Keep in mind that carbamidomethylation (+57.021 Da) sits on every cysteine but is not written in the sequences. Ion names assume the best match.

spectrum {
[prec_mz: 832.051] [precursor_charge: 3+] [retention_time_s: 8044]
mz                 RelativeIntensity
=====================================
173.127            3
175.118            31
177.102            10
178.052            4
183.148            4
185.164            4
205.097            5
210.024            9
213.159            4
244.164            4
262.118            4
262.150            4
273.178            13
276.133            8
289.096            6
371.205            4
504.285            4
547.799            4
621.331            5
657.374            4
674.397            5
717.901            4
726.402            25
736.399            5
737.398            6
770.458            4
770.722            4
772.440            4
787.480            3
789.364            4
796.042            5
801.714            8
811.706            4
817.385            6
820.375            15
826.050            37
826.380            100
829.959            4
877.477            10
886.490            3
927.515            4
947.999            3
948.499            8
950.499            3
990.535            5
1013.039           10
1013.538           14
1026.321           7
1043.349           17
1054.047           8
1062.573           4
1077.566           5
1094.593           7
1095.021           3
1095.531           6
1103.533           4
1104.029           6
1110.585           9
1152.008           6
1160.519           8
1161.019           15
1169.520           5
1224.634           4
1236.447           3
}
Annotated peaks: 175.12: y1, 273.18: y4^2, 674.40: y5, 787.48: y6, 504.29: y8^2, 1094.59: y9, 547.80: y9^2, 621.33: y10^2, 726.40: y12^2, 948.00: y16^2, 1103.53: y18^2, 789.36: y19^3, 289.10: b2, 1043.35: b8, 1160.52: b19^2, 990.54: y8-NH3, 1077.57: y9-NH3, 1224.63: y10-NH3, 1095.02: y18-NH3^2, 1026.32: b8-NH3, 1152.01: b19-NH3^2, 826.05: precursor-H2O^3, 826.38: precursor-NH3^3, 1095.53: y18-NH3^2+i, 1104.03: y18^2+i, 1161.02: b19^2+i
Peptide call: QCCESNLEPLFSGYIETLRR with a sodium ion in place of a proton (+21.982 Da); the site is not settled (90%)

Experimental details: Species in the dataset: Homo sapiens and Mus musculus. For digestion, trypsin was used. Mass spectrometer used: Q Exactive.